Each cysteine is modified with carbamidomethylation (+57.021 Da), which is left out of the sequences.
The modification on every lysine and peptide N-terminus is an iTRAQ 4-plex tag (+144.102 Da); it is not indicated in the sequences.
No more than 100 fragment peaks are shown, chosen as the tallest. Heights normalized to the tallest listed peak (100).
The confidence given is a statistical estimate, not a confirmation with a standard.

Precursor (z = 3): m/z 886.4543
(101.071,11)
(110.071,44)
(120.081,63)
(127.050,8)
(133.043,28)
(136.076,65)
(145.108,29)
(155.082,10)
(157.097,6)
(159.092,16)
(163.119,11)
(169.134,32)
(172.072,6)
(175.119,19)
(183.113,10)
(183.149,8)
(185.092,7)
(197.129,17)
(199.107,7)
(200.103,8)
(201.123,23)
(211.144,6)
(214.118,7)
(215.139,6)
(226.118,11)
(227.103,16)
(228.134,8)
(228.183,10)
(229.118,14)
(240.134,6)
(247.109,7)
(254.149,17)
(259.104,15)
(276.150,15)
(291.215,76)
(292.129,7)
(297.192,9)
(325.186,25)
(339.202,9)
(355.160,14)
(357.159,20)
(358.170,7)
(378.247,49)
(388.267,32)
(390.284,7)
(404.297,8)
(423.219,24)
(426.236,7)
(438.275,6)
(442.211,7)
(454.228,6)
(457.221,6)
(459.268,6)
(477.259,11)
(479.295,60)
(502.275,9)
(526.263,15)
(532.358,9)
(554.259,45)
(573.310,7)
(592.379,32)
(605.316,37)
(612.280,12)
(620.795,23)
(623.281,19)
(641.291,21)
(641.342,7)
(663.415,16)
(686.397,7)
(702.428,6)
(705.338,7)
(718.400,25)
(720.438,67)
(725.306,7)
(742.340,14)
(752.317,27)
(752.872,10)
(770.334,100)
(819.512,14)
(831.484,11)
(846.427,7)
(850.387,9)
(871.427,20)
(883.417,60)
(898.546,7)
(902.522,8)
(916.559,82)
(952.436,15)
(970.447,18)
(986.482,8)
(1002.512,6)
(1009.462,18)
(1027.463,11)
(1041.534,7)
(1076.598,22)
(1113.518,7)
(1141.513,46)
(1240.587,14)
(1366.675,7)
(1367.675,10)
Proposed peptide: MFMSELSGNVIDICPVGALTSK
Probability correct: 0.99
Not ruled out: none
Mods: only the fixed ones
Calculated mass: 2656.3518 Da
Intensity explained: 66%
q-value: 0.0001
Source protein: NADH-ubiquinone oxidoreductase 75 kDa subunit, mitochondrial (Ndufs1, Q91VD9)
Protein positions: 213-234
Precursor neutral mass: 2656.341 Da
Order not shown by the fragments: I11-I13
Fragment assignments:
y1	291.215
y2	378.247
y3	479.295
y4	592.379
y5	663.415
y6	720.438
y7	819.512
y8	916.559
y9	1076.598
b1	276.150
b2	423.219
b3	554.259
b4	641.291
b5	770.334
b6	883.417
b7	970.447
b8	1027.463
b9	1141.513
b10	1240.587
y6-H2O	702.428
y8-H2O	898.546
b4-H2O	623.281
b5-H2O	752.317
b7-H2O	952.436
b8-H2O	1009.462
a3	526.263
a5	742.340
a9	1113.518
internal-VG	157.097
internal-PV-CO	169.134
internal-GN	172.072
internal-LS-H2O	183.113
internal-PV	197.129
internal-LS	201.123
internal-NV	214.118
internal-LT	215.139
internal-VGA	228.134
internal-ID	229.118
internal-PVG	254.149
internal-SGN	259.104
internal-PVGA	325.186
internal-CPV	357.159
internal-SGNV	358.170
internal-PVGAL	438.275
imm F	120.081
imm C(cam)	133.043
tag ion	145.108

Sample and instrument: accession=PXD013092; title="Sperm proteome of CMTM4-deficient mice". organism=Mus musculus. Conditions of this sample: material: sperm; itraq mix: Cmtm4 knockout and wild type. Proteins were subjected to digestion with trypsin. Spectra were acquired on Q Exactive.